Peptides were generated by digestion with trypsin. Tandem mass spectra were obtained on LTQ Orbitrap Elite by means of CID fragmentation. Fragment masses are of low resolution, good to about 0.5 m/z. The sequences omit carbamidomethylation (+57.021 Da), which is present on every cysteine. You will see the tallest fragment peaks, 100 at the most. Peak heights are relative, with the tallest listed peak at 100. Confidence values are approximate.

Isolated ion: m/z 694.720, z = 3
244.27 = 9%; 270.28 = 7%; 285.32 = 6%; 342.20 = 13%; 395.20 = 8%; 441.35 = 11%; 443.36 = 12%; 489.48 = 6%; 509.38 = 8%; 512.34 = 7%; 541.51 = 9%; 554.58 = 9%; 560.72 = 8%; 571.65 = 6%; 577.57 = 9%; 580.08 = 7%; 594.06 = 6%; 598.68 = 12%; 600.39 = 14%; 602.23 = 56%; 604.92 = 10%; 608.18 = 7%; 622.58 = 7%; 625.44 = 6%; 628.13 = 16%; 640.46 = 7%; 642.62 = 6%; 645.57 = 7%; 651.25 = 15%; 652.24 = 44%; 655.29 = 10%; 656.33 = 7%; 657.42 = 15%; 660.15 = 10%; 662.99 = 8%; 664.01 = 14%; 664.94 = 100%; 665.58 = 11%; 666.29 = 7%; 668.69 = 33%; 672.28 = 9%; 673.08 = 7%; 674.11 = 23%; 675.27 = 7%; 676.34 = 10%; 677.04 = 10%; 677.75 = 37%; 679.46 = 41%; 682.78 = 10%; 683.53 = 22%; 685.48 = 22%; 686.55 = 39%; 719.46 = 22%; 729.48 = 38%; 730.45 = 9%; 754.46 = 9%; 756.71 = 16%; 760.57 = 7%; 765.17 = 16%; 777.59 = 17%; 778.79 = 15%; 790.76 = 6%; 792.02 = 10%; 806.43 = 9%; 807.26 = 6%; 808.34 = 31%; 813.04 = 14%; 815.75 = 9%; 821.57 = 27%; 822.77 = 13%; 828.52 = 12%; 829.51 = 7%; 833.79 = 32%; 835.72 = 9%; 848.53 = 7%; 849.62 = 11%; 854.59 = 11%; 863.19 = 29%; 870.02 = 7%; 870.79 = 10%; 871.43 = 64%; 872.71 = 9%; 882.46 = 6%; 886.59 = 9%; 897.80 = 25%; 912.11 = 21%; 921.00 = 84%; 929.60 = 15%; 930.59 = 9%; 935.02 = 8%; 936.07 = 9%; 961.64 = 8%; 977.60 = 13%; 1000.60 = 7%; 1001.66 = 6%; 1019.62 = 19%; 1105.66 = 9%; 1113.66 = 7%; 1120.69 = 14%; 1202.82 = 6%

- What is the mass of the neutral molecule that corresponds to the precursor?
  The neutral mass is 2081.138 Da, from (m/z − 1.00728) × 3.

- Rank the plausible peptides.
  NKVVIAEKEAATVEELNPK
Assignment confidence: 99%

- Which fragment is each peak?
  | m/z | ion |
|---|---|
| 244.27 | y_2 |
| 342.20 | b_3 |
| 441.35 | b_4 |
| 577.57 | b_11^2 |
| 600.39 | y_5 |
| 625.44 | b_6 |
| 628.13 | b_12^2 |
| 664.94 | y_12^2 |
| 677.75 | b_13^2 |
| 729.48 | y_6 or y_13^2 |
| 754.46 | b_7 |
| 765.17 | y_14^2 |
| 806.43 | b_15^2 |
| 821.57 | y_15^2 |
| 828.52 | y_7 |
| 829.51 | y_7 isotope |
| 863.19 | b_16^2 |
| 871.43 | y_16^2 |
| 882.46 | b_8 |
| 921.00 | y_17^2 |
| 929.60 | y_8 |
| 930.59 | y_8 isotope |
| 1000.60 | y_9 |

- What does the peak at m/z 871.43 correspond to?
  The m/z 871.43 peak is y_16^2, meaning the last 16 residues (VIAEKEAATVEELNPK), charge 2+.

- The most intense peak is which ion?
  The peak at m/z 664.94 is the ion y_12^2, which here means the last 12 residues (KEAATVEELNPK), charge 2+.

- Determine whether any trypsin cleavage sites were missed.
  Missed sites: 2, after K2 and K8.

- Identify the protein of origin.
  Nucleosome assembly protein 1-like 4 (Nap1l4, Q78ZA7), residues 139 to 157.